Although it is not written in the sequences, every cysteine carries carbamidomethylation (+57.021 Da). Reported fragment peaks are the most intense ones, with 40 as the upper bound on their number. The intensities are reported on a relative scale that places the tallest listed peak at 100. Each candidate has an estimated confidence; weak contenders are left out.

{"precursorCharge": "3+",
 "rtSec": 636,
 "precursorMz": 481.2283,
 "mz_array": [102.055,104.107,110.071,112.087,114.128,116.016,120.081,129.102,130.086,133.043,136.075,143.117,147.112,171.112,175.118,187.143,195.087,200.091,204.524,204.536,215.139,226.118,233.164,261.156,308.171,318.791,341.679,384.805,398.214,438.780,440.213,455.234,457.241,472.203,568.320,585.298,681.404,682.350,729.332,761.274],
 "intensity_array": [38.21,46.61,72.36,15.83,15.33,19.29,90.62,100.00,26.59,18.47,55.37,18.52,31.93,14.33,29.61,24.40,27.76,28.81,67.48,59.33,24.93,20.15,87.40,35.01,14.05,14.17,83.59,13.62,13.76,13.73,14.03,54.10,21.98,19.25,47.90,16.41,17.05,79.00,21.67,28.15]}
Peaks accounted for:
y1 +K: 147.112
y2 +N: 261.156
y3 +H: 398.214
y4 +G: 455.234
y5 +L: 568.320
y6 +L: 681.404
b1 +[+42.0106]-K: 171.112
b4 +GDE: 472.203
b6 +CE: 761.274
y1-H2O: 129.102
y1-NH3: 130.086
a1: 143.117
internal-LGH: 308.171
E immonium: 102.055
H immonium: 110.071
C(cam) immonium: 133.043
Peptide: [+42.0106]-KGDECELLGHNK
Match probability: 85%
PTMs: acetylation on the N-terminus
Formula: C59H96N18O22S
Calculated mass: 1440.6667 Da
Precursor error: -2.5 ppm
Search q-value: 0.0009
Protein: Elongation factor Tu, mitochondrial (Tufm, Q8BFR5)

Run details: This sample is of Mus musculus origin. Sample conditions: treatment: anti-MCCA antibody pull-down. Peptides were generated by digestion with trypsin. Which instrument and fragmentation? Q Exactive and HCD.